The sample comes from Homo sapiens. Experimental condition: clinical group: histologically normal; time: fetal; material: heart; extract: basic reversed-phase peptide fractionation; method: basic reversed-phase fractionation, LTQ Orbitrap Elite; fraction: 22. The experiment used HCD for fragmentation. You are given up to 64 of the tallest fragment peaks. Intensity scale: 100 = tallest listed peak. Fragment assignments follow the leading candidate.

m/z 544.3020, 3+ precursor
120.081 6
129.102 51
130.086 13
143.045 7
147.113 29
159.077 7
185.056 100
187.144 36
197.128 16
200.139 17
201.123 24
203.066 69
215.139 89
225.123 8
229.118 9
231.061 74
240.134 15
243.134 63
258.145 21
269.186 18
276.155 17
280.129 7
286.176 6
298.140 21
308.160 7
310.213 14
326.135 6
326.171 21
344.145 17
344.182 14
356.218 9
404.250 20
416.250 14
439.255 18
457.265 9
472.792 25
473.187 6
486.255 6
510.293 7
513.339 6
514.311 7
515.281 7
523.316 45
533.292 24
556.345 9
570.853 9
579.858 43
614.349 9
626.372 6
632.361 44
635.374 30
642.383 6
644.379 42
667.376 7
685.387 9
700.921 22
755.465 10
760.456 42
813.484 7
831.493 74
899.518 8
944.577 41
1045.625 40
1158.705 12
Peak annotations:
mz,ion
129.102,y1-H2O
130.086,y1-NH3
147.113,y1
187.144,int LT-CO
197.128,int LT-H2O
200.139,int AK
201.123,int DL-CO
203.066,a2
215.139,int LT
225.123,int LE-H2O
229.118,int DL
231.061,b2
243.134,int LE
258.145,y2-H2O
276.155,y2
286.176,int TLA
326.135,b3-H2O
326.171,int ELT-H2O
344.145,b3
344.182,int ELT
356.218,int LEL
404.250,y3
416.250,y7²⁺
457.265,int LELT
472.792,y8²⁺
473.187,b4
486.255,int VEKE
514.311,y9-H2O²⁺
515.281,y4-H2O
523.316,y9²⁺
533.292,y4
570.853,y10-H2O²⁺
579.858,y10²⁺
614.349,y5-H2O
632.361,y5
635.374,y11-H2O²⁺
644.379,y11²⁺
700.921,y12²⁺
760.456,y6
813.484,y7-H2O
831.493,y7
944.577,y8
1045.625,y9
1158.705,y10
Top hit: DDLELTLAKVEKEK
How sure: firm, 99%
Monoisotopic mass: 1629.8825 Da | Explained intensity: 80% | Cleavages seen: 12 of 13 | Neutral mass: 1629.884 Da